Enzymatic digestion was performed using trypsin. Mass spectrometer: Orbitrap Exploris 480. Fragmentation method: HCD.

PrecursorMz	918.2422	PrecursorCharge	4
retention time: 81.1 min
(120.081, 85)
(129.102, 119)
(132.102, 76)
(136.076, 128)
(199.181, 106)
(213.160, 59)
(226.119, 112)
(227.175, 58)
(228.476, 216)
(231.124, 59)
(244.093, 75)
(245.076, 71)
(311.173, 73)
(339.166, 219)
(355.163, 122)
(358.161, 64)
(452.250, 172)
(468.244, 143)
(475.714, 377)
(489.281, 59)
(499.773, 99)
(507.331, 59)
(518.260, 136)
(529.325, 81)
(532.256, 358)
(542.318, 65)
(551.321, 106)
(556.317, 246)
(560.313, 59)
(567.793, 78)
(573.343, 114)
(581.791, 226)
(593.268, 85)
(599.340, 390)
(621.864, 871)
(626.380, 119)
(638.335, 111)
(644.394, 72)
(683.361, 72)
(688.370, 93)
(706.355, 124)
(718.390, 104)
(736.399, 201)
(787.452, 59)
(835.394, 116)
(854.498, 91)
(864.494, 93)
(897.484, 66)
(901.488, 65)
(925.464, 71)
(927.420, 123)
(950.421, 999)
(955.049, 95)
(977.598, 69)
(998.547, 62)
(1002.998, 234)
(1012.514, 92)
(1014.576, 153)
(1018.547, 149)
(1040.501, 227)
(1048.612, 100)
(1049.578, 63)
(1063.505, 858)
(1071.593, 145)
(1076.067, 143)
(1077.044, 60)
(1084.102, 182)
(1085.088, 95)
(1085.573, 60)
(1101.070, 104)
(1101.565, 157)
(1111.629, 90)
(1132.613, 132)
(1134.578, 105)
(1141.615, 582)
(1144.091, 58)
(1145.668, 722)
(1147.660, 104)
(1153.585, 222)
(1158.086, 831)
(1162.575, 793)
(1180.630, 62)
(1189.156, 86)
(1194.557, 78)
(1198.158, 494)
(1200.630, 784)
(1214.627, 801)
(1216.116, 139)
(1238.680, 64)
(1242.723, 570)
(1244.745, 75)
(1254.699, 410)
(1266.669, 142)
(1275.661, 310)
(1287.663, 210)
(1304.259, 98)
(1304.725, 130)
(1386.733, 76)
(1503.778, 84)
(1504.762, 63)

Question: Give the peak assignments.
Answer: [(132.102, "y1 +L"), (599.340, "y5"), (736.399, "y6 +H"), (864.494, "y7 +K"), (1048.612, "y9 +AL"), (1145.668, "y10 +P"), (573.343, "y10++"), (1242.723, "y11 +P"), (621.864, "y11++"), (955.049, "y17++"), (1084.102, "y19++ +EE"), (1141.615, "y20++ +D"), (1198.158, "y21++ +L"), (1254.699, "y22++ +L"), (593.268, "b5"), (706.355, "b6 +I"), (835.394, "b7 +E"), (950.421, "b8 +D"), (475.714, "b8++"), (1063.505, "b9 +L"), (532.256, "b9++"), (1162.575, "b10 +V"), (581.791, "b10++"), (1275.661, "b11 +L"), (638.335, "b11++"), (1503.778, "b13 +LD"), (1002.998, "b17++"), (1101.070, "b19++ +PV"), (1158.086, "b20++ +N"), (1214.627, "b21++ +L"), (227.175, "y2-H2O"), (718.390, "y6-H2O"), (1132.613, "y20-H2O++"), (1189.156, "y21-H2O++"), (1134.578, "a10"), (213.160, "internal-LV"), (226.119, "internal-PQ"), (245.076, "internal-ED"), (311.173, "internal-PVN"), (355.163, "internal-PQE"), (358.161, "internal-IED"), (468.244, "internal-PQEL"), (507.331, "internal-PPALK"), (136.076, "Y immonium"), (1101.565, "b19++ 13C")]

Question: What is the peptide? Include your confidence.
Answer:
  YRGSEIEDLVLLDEESRPVNLPPALKHPQELL	near certain